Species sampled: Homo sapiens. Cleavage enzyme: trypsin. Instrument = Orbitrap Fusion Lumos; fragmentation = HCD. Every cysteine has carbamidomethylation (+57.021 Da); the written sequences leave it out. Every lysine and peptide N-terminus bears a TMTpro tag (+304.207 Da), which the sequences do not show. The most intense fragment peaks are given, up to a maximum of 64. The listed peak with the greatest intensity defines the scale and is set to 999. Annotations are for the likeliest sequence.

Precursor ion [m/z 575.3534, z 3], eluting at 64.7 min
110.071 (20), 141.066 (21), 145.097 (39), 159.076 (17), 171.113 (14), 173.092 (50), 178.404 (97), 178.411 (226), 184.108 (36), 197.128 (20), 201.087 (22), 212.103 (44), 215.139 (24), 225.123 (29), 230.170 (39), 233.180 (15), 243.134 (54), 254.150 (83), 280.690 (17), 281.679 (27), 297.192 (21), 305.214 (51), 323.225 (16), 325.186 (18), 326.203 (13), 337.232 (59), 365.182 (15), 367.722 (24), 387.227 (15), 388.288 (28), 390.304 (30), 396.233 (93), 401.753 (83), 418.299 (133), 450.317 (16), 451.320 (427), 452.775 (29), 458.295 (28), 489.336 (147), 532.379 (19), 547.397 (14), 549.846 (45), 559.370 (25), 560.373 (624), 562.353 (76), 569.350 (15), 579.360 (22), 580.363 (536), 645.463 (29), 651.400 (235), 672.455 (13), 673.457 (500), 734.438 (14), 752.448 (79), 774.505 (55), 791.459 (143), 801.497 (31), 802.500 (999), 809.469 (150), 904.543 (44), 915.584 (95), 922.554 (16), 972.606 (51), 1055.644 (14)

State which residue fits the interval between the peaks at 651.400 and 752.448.
With a residue mass of 101.048, threonine (T) matches the gap of 101.048.

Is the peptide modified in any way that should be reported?
No modifications to list.

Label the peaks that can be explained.
141.066: internal GT-H2O, 145.097: internal TA-CO, 159.076: internal GT, 171.113: internal LG, 173.092: internal TA, 201.087: internal AE, 215.139: internal LE-CO, 225.123: internal LE-H2O, 243.134: internal LE, 281.679: y2-H2O^2, 305.214: cleaved tag, 326.203: y3^2, 367.722: y4-H2O^2, 390.304: a1, 396.233: y5-H2O^2, 418.299: b1, 451.320: y1, 452.775: y6-H2O^2, 489.336: b2, 532.379: a3, 560.373: b3, 562.353: y2-H2O, 569.350: precursor-H2O^3, 580.363: y2, 645.463: a4, 651.400: y3, 673.457: b4, 734.438: y4-H2O, 752.448: y4, 774.505: a5, 791.459: y5-H2O, 802.500: b5, 809.469: y5, 904.543: y6-H2O, 915.584: b6, 922.554: y6, 972.606: b7, 1055.644: b8-H2O

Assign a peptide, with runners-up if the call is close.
{"IAALELGTAEK": "99%"}

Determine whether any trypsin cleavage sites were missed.
The peptide contains none.

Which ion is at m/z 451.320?
m/z 451.320 is assigned as y1, that is, the last residue (K), charge 1+.

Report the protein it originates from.
Rap1 GTPase-GDP dissociation stimulator 1 (RAP1GDS1, P52306), residues 517 to 527.